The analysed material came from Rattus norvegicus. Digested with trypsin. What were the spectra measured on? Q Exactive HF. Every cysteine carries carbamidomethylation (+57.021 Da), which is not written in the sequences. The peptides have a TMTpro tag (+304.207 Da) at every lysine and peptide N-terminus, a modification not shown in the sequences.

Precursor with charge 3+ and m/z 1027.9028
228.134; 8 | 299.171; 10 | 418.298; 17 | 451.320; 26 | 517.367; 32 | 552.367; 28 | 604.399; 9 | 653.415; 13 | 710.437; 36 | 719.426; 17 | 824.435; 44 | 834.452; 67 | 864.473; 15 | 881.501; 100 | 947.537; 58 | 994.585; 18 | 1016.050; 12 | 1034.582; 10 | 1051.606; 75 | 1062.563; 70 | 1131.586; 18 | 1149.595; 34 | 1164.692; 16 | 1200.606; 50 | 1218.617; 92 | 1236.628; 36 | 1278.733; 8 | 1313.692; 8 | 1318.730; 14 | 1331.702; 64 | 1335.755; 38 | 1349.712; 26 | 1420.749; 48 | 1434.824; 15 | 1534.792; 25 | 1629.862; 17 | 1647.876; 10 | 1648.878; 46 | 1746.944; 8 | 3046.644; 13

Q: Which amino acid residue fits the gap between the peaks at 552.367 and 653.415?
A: That is a gap of 101.048, so it matches threonine (T) (residue mass 101.048).

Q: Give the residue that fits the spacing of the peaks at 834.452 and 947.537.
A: Between the peaks lies a gap of 113.085, matching leucine or isoleucine (L/I), for which the residue mass is 113.084.

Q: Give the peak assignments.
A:
228.134	int NL
299.171	int LAN
418.298	b_1
451.320	y_1
517.367	b_2
552.367	y_2
604.399	b_3
653.415	y_3
710.437	y_4
719.426	b_4
834.452	b_5
864.473	y_6-17
881.501	y_6
947.537	b_6
994.585	y_7
1034.582	y_8-17
1051.606	y_8
1062.563	b_7
1131.586	b_8-18
1149.595	b_8
1164.692	y_9
1218.617	b_9-18
1236.628	b_9
1278.733	y_10
1318.730	y_11-17
1331.702	b_10-18
1335.755	y_11
1349.712	b_10
1420.749	b_11
1434.824	y_12
1534.792	b_12
1629.862	b_13-18
1647.876	b_13
1746.944	b_14

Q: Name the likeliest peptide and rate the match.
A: LVSDDLDSSLANLVGNLGIGNGTTK (99%)